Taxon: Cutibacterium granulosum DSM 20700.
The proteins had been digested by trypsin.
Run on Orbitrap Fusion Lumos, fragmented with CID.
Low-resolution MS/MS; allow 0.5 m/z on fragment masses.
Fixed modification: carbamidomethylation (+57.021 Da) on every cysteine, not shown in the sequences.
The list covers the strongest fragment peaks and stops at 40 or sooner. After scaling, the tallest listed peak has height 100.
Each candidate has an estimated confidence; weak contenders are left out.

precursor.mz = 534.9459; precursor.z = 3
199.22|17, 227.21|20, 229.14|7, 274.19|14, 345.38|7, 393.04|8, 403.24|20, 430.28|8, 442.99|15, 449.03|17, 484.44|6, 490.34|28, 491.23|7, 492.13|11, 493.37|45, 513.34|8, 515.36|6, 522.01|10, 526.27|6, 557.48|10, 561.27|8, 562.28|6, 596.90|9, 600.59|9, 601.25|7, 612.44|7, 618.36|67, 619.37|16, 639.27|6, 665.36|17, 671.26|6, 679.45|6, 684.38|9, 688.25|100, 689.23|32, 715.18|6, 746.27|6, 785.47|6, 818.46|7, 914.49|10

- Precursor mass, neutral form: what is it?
  1601.816 Da = 3 × (m/z − 1.00728).

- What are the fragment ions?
  y2 (274.19); y3 (403.24); y4 (490.34); y5 (561.27); y6 (618.36); y7++ (345.38); y8 (818.46); b5 (684.38); b6 (785.47); b7 (914.49); b8++ (493.37); b9++ (522.01); b10++ (557.48); b12++ (665.36); b7-H2O++ (449.03); b8-H2O++ (484.44); y4 iso1 (491.23); y6 iso1 (619.37)

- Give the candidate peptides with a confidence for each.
  RIDWLTEAGASEVR
Est. probability: 99%